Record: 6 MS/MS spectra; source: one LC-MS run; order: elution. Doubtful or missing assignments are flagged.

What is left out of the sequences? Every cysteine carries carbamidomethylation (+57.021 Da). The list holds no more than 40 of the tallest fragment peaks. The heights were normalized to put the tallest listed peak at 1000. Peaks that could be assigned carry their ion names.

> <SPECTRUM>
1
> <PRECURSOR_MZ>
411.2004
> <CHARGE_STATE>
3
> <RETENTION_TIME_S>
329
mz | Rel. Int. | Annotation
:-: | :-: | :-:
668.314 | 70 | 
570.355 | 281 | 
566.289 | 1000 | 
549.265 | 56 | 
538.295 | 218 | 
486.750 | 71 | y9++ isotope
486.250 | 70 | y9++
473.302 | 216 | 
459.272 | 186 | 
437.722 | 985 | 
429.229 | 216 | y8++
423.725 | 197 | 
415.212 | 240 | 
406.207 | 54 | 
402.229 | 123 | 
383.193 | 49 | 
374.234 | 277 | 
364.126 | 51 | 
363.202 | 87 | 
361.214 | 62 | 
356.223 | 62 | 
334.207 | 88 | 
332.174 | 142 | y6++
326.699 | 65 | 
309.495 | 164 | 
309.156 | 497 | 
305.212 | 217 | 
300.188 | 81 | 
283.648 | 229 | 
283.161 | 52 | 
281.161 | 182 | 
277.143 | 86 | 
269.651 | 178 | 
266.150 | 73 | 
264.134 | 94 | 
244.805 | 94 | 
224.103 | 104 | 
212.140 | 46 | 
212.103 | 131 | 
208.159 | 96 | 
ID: EMNPPSPSNPR(+6.02) [long shot, 35%]

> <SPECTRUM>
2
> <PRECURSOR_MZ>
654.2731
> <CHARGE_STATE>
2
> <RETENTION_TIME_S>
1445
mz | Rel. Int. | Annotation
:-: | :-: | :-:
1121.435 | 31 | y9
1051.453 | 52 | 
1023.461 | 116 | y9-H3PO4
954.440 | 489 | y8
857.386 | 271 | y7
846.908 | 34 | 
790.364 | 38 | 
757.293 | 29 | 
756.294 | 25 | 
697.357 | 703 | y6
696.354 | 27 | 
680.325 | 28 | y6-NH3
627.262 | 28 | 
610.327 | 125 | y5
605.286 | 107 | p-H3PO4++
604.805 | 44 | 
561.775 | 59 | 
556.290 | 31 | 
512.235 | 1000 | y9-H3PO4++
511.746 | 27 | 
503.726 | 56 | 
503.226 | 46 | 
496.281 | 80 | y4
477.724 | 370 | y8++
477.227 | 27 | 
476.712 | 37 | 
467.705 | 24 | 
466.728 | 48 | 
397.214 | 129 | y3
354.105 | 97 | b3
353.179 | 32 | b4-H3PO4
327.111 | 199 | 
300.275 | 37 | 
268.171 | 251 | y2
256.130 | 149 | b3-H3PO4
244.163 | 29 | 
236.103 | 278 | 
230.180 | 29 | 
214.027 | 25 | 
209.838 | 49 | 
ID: SVS(+79.97)PCSNVESR(+6.02) [near certain, 99%]
Calculated mass: 1306.5320 Da
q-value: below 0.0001

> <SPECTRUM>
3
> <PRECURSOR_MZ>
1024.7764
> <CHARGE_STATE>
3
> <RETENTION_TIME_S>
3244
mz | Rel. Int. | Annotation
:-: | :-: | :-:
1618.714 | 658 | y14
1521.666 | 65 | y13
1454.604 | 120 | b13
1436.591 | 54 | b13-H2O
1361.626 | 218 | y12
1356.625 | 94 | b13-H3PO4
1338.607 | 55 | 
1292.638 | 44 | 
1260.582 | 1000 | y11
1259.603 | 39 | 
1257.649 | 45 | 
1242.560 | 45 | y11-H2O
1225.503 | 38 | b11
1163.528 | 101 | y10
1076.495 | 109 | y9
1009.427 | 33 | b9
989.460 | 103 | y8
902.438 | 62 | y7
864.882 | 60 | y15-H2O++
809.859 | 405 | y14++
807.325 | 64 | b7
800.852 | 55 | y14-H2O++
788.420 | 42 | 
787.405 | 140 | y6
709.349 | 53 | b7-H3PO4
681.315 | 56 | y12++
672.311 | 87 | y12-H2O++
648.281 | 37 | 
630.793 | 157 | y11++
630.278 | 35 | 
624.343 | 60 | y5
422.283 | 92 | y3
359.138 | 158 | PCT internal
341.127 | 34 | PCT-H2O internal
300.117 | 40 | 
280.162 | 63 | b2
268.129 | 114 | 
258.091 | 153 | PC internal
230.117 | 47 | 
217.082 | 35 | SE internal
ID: M(+15.99)K(+4.03)S(+79.97)SSSVTTSETQPCTPSSSDYSDLQR(+6.02) [long shot, 30%]; M(+15.99)K(+4.03)SS(+79.97)SSVTTSETQPCTPSSSDYSDLQR(+6.02) [long shot, 30%]; M(+15.99)K(+4.03)SSS(+79.97)SVTTSETQPCTPSSSDYSDLQR(+6.02) [long shot, 25%]; M(+15.99)K(+4.03)SSSS(+79.97)VTTSETQPCTPSSSDYSDLQR(+6.02) [long shot, 10%]
Too few site-determining ions to place the modification firmly.

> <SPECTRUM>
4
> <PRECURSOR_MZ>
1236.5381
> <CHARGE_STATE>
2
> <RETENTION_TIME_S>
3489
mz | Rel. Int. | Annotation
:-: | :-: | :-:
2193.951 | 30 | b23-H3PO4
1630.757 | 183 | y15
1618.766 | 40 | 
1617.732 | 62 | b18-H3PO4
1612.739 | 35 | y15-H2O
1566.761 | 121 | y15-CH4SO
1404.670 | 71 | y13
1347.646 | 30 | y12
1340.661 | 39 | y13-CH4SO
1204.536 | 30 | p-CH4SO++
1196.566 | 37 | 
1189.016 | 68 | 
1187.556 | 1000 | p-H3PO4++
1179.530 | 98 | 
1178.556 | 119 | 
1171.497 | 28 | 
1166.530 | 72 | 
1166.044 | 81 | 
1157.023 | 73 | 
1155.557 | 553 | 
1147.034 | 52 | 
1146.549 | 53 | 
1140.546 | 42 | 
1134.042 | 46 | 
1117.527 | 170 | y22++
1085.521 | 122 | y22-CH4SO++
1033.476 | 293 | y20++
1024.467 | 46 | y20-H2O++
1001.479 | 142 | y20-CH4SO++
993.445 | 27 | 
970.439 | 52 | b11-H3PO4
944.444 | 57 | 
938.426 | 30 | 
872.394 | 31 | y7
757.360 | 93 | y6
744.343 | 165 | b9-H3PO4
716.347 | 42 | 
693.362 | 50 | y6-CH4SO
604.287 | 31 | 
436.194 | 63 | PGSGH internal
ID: AS(+79.97)PAPGSGHPEGPGAHLDM(+15.99)NSLDR(+6.02) [very likely, 90%]
Calculated mass: 2471.0632 Da
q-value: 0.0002

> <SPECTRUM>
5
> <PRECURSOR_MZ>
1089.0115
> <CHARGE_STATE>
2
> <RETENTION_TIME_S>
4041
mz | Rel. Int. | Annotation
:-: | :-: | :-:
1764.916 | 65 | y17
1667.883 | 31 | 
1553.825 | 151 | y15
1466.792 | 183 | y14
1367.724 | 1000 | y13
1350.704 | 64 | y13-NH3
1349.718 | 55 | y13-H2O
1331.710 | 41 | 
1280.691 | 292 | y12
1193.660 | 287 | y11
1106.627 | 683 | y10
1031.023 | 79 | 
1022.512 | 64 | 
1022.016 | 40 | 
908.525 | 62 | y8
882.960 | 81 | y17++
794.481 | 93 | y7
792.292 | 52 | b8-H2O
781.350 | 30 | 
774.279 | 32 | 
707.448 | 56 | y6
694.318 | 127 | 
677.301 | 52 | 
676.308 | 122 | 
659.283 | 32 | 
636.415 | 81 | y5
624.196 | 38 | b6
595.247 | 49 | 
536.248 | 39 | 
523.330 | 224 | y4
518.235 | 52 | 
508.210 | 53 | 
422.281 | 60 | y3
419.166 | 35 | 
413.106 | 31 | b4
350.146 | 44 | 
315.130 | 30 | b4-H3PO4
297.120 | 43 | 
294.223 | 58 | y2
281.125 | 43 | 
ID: TGSS(+79.97)PNSVSSSPTNSAITQLR(+6.02) [likely, 70%]; TGS(+79.97)SPNSVSSSPTNSAITQLR(+6.02) [long shot, 20%]; T(+79.97)GSSPNSVSSSPTNSAITQLR(+6.02) [long shot, 5%]
Too few site-determining ions to place the modification firmly.

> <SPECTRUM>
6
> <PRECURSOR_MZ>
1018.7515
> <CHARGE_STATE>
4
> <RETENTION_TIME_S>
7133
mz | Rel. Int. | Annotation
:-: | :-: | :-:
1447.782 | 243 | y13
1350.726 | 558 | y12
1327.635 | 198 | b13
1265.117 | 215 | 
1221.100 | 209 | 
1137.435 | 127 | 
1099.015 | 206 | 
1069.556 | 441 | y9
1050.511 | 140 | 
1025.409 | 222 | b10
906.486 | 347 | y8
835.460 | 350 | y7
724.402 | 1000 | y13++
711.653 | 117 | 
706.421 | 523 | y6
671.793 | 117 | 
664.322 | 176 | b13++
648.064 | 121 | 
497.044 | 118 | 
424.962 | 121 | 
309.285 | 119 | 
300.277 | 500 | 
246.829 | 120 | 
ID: ADSHEGEVAEGK(+4.03)LPS(+79.97)PPGPQELLDSPPALYAEPLDSLR(+6.02) [toss-up, 45%]; ADSHEGEVAEGK(+4.03)LPSPPGPQELLDS(+79.97)PPALYAEPLDSLR(+6.02) [long shot, 10%]
Too few site-determining ions to place the modification firmly.

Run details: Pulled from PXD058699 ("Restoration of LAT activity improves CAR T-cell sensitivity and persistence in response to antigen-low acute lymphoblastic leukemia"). Sample origin: Homo sapiens. The sample: strain: Jurkat (CD22BBz CAR clone) co-incubated with NALM6; material: cells; time: 15 min co-incubation; extract: phosphopeptides (TiO2 and Fe-NTA enrichment); fraction: high pH fraction 5. Proteolysis: trypsin. Mass spectrometer Q Exactive HF-X, fragmentation HCD.